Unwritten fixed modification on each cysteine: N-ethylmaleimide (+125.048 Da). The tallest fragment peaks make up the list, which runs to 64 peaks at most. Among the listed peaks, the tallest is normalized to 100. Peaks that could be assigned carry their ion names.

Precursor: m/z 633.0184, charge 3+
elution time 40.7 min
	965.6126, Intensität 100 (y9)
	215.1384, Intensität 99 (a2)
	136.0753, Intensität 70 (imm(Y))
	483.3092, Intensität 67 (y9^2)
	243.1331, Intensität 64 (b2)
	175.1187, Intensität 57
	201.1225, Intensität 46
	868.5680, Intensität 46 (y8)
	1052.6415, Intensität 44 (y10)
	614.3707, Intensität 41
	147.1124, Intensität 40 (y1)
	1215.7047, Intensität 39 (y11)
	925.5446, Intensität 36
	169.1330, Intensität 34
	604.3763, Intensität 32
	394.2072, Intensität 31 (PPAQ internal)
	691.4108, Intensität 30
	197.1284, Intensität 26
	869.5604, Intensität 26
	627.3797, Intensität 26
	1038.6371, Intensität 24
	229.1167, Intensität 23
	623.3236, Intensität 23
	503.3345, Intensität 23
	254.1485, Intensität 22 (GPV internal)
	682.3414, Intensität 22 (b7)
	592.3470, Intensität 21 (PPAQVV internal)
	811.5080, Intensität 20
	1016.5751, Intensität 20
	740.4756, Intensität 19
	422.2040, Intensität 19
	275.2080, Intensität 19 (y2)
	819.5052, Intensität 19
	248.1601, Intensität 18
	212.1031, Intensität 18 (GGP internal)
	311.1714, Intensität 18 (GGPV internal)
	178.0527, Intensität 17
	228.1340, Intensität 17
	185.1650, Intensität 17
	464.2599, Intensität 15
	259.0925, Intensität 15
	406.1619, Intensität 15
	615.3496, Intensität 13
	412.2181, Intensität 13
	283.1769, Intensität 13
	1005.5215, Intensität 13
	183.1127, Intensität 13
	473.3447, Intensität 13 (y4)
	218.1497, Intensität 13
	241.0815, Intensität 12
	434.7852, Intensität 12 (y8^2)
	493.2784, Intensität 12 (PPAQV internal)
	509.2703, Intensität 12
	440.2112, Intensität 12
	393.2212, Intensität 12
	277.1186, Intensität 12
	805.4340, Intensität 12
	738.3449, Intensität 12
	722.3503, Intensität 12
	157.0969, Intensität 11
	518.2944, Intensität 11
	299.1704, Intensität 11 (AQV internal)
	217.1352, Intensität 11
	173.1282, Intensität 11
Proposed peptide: LEEGGPVYSPPAQVVVKK, good, 90%
Chemical formula: C87H141N21O26
Theoretical neutral mass: 1896.0357 Da
Mass error: -1.2 ppm
Backbone bonds with an ion: 8 of 17
Organism: Rattus norvegicus
Residues whose order the peaks leave open: L1-E2, E3-V7, P11-V14

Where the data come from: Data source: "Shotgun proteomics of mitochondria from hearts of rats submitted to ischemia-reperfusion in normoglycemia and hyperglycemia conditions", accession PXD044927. Taxonomy: Rattus norvegicus. The proteins had been digested by trypsin. Recorded on Q Exactive HF.